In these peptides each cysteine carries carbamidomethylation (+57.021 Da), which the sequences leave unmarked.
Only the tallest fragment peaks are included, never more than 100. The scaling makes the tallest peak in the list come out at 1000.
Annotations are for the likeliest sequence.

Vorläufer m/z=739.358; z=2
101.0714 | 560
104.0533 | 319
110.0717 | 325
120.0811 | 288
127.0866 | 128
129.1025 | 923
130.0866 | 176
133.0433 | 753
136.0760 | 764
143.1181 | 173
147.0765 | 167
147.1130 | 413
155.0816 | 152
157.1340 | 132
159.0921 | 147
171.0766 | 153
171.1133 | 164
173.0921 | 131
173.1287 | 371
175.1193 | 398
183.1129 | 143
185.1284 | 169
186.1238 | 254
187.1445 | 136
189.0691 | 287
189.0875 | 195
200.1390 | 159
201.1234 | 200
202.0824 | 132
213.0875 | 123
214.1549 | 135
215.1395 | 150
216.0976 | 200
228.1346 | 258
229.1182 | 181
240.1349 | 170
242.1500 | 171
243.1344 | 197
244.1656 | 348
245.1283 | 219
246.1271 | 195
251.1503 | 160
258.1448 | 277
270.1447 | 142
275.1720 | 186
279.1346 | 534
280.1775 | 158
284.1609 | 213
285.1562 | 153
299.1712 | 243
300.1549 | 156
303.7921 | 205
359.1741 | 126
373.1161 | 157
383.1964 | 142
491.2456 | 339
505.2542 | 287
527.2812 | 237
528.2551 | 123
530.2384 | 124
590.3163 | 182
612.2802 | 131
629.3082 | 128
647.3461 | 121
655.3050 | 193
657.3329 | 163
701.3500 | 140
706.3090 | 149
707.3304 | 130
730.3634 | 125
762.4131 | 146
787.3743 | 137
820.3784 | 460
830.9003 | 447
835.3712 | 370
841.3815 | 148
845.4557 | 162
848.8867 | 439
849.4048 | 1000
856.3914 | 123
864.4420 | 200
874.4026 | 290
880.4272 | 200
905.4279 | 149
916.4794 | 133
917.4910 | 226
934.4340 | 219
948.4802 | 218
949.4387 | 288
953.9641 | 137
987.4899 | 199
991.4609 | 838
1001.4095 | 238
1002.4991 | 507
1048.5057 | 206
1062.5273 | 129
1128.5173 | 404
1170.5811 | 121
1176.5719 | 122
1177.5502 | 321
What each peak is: y1 +K (147.11), y2 +Q (275.17), y4 +TD (491.25), y5 +V (590.32), y7 +CV (849.40), y8 +V (948.48), y9 +N (1062.53), y10 +N (1176.57), b2 +MG (189.07), b5 +LNN (530.24), b6 +V (629.31), y1-H2O (129.10), y1-NH3 (130.09), y2-NH3 (258.14), b6-NH3 (612.28), prec-H2O 2+ (730.36), imm Q (101.07), imm M (104.05), imm C(cam) (133.04)
Peptide candidates:
1) MGLNNVCVVTDQK - near certain
Calculated mass: 1476.7065 Da
Share of listed intensity explained: 26%
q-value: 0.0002
Precursor neutral mass: 1476.701 Da
Specificity: one end was not made by the enzyme
Order taken from the database: M1-G2, C7-V8, T10-D11

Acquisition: Sample origin: Actinia fragacea. Experimental condition: extract: SDT buffer protein extract, trypsin digest. Proteins were cut into peptides with trypsin. Recorded with HCD fragmentation (instrument: Q Exactive HF).